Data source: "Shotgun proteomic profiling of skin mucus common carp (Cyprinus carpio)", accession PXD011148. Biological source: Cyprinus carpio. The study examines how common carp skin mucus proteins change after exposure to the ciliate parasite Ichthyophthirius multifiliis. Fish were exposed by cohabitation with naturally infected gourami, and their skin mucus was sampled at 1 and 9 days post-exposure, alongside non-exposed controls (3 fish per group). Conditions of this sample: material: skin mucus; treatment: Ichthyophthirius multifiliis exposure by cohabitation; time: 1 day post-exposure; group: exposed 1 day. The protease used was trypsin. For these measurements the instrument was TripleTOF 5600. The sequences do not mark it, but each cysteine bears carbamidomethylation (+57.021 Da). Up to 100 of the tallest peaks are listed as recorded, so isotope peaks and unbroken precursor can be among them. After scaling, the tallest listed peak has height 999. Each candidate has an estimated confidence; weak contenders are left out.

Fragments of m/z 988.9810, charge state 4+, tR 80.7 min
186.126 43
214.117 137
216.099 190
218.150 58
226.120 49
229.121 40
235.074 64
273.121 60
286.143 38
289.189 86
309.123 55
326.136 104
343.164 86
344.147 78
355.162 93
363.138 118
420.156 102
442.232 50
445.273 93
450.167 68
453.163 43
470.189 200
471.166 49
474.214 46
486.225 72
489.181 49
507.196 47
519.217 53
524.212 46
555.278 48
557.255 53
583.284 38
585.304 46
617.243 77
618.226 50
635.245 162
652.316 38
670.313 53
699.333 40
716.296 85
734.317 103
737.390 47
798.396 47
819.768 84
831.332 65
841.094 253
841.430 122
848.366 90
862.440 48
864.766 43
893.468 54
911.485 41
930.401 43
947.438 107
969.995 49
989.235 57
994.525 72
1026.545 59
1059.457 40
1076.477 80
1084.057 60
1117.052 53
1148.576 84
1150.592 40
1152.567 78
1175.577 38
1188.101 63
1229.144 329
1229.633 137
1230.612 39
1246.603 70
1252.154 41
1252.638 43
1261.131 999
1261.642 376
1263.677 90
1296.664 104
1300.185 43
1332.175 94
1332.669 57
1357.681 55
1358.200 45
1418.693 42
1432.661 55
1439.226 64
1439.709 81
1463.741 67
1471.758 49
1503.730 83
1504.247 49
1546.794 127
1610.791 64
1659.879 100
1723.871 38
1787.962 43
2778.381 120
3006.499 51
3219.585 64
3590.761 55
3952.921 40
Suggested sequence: SQM[Oxidation]SGQVNVEVDAAPQEDLSKIM[Oxidation]AEIREQYEGVAAK 99%
Mods: oxidation on M3 and oxidation on M23
Bonds covered: 26 of 35
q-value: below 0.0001
Precursor neutral mass: 3951.895 Da
Order taken from the database: S1-Q2, P15-Q16, S20-K21, A24-E25, R27-Q29, Y30-E31, G32-V33, A35-K36
Fragment matches: 218.150 y2+, 289.189 y3+, 445.273 y5+, 737.390 y7+, 1150.592 y10+, 1263.677 y11+, 1463.741 y13+, 1610.791 y14+, 1723.871 y15+, 862.440 y15++, 969.995 y17++, 1026.545 y18++, 1084.057 y19++, 1148.576 y20++, 1261.131 y22++, 841.094 y22+++, 1296.664 y23++, 864.766 y23+++, 1332.175 y24++, 2778.381 y25+, 1439.226 y26++, 3006.499 y27+, 1503.730 y27++, 3219.585 y29+, 3590.761 y33+, 1246.603 y34+++, 216.099 b2+, 363.138 b3+, 450.167 b4+, 507.196 b5+, 635.245 b6+, 734.317 b7+, 848.366 b8+, 947.438 b9+, 1076.477 b10+, 1432.661 b14+, 1546.794 y14-CH4SO+, 1659.879 y15-CH4SO+, 1787.962 y16-CH4SO+, 1229.144 y22-CH4SO++, 1252.154 y22-H2O++, 1252.638 y22-NH3++, 1300.185 y24-CH4SO++, 489.181 b5-H2O+, 617.243 b6-H2O+, 618.226 b6-NH3+, 670.313 b7-CH4SO+, 716.296 b7-H2O+, 831.332 b8-NH3+, 930.401 b9-NH3+, 1059.457 b10-NH3+, 3952.921 precursor+, 186.126 int(VN-CO), 214.117 int(VN), 226.120 int(PQ), 235.074 int(M[Oxidation]S), 273.121 int(SGQ), 286.143 int(VDA), 326.136 int(EVD-H2O), 343.164 int(NVE), 344.147 int(EVD), 355.162 int(PQE), 420.156 int(QM[Oxidation]SG), 442.232 int(VNVE), 470.189 int(PQED), 486.225 int(QEDL), 841.430 y22+++ isotope, 1261.642 y22++ isotope, 1332.669 y24++ isotope